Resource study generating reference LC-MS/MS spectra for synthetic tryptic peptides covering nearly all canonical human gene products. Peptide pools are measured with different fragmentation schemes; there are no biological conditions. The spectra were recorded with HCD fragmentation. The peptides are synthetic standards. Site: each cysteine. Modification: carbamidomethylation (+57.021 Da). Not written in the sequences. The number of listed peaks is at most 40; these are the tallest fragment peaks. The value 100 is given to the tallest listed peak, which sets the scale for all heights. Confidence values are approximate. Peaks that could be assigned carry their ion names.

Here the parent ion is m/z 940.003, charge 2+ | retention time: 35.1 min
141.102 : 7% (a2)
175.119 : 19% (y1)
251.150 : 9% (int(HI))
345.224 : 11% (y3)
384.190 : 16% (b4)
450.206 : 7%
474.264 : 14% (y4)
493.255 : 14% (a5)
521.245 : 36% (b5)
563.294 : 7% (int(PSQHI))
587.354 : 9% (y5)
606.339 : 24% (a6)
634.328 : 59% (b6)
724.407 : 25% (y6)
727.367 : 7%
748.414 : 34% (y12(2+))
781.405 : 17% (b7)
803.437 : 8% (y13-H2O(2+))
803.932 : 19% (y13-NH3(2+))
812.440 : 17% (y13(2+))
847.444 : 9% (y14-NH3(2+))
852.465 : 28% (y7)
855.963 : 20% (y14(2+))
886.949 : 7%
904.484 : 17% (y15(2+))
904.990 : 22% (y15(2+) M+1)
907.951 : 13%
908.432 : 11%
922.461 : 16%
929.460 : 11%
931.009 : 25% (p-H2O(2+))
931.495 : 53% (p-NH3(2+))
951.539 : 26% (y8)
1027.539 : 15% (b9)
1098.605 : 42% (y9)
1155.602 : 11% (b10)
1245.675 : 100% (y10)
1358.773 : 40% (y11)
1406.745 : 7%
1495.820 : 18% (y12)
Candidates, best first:
1. APSQHIFFVQHIEAVR, firm
Calculated monoisotopic mass: 1877.9901 Da
Explained intensity: 91%
Backbone bonds with an ion: 14 of 15
Order taken from the database: A14-V15